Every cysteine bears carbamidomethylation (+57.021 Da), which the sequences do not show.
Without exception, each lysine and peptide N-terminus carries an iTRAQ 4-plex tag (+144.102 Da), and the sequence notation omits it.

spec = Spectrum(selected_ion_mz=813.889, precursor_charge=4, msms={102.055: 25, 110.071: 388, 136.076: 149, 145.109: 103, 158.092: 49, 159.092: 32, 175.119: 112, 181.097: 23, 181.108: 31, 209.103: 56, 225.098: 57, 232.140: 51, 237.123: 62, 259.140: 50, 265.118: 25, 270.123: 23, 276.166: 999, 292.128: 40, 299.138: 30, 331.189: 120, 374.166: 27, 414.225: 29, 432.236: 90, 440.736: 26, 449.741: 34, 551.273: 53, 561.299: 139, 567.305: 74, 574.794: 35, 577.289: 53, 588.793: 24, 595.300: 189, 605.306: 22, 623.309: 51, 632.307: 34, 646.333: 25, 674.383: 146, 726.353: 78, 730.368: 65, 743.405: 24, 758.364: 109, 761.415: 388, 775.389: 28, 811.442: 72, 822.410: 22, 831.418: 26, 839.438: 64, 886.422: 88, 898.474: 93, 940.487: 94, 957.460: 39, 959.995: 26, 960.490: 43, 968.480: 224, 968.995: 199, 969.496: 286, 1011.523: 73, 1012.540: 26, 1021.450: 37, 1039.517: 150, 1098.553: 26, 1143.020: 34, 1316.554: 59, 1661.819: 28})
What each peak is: 175.119 y1, 276.166 y2, 561.299 y5, 674.383 y6, 761.415 y7, 898.474 y8, 449.741 y8++, 1098.553 y10, 968.995 y18++, 646.333 y18+++, 331.189 b1, 432.236 b2, 595.300 b3, 758.364 b4, 886.422 b5, 957.460 b6, 1316.554 b9, 1021.450 b16++, 158.092 y1-NH3, 259.140 y2-NH3, 374.166 y3-NH3, 743.405 y7-H2O, 440.736 y8-H2O++, 959.995 y18-H2O++, 960.490 y18-NH3++, 414.225 b2-H2O, 577.289 b3-H2O, 567.305 a3, 730.368 a4, 181.108 internal AH-CO, 209.103 internal AH, 225.098 internal HS, 237.123 internal TY-CO, 265.118 internal TY, 292.128 internal YQ, 102.055 imm. E, 110.071 imm. H, 136.076 imm. Y, 159.092 imm. W, 145.109 tag ion, 969.496 y18++ isotope
What it could be:
1. WTYYQAEDDPGREQTGLEAHSLGLDTR: 99%
Mods: only the fixed ones | Chemical formula: C138[13C]3H210N39[15N]O49 | Calculated mass: 3251.5241 Da | Cleavages seen: 15 of 26 | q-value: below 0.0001 | Protein: Lanosterol synthase (Lss, Q8BLN5) | Position in protein: 36-62 | Species: Mus musculus | Neutral mass: 3251.527 Da | Residues whose order the peaks leave open: E7-D9, P10-G16, E18-A19, G23-D25

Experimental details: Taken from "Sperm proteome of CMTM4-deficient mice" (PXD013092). The sample was taken from Mus musculus. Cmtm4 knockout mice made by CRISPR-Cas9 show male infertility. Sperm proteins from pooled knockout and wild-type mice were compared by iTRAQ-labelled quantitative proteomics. Recorded for this sample: material: sperm; itraq mix: Cmtm4 knockout and wild type. The protein sample was treated with trypsin for digestion. What were the spectra measured on? Q Exactive.